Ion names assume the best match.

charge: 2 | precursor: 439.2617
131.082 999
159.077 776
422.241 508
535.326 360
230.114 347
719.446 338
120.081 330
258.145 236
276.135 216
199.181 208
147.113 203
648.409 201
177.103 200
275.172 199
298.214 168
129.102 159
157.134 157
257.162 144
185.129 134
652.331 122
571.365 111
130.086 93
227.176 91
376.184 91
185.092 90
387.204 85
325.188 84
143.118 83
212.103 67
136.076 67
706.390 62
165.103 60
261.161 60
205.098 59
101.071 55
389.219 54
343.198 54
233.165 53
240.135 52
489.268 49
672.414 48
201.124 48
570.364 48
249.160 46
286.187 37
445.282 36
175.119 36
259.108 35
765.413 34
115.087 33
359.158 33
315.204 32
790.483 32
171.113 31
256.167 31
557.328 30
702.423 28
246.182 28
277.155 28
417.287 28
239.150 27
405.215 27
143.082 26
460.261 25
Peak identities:
131.082 → a2
159.077 → b2
422.241 → y3
535.326 → y4
230.114 → b3
719.446 → y6
120.081 → immonium F
258.145 → y2-NH3
276.135 → internal FQ
199.181 → internal LI-CO
147.113 → y1
648.409 → y5
275.172 → y2
298.214 → internal ALI
129.102 → y1-H2O
157.134 → internal AL-CO
257.162 → y2-H2O
185.129 → internal AL
130.086 → y1-NH3
227.176 → internal LI
325.188 → b4-H2O
212.103 → b3-H2O
261.161 → internal IF
101.071 → immonium Q
389.219 → internal IFQ
343.198 → b4
233.165 → internal IF-CO
445.282 → internal ALIF
115.087 → internal AA-CO
315.204 → a4
790.483 → y7
256.167 → internal AAL
702.423 → y6-NH3
405.215 → y3-NH3
143.082 → internal AA
Likeliest peptide: SAALIFQK
Posterior probability: 99%
Modifications: none
Molecular formula: C41H68N10O11
Monoisotopic mass: 876.5069 Da
Intensity explained: 79%
Cleavages seen: 7 of 7
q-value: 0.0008

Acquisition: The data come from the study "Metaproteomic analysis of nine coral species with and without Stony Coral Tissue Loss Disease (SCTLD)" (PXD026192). The protease here was trypsin. The data come from Orbitrap Fusion Lumos.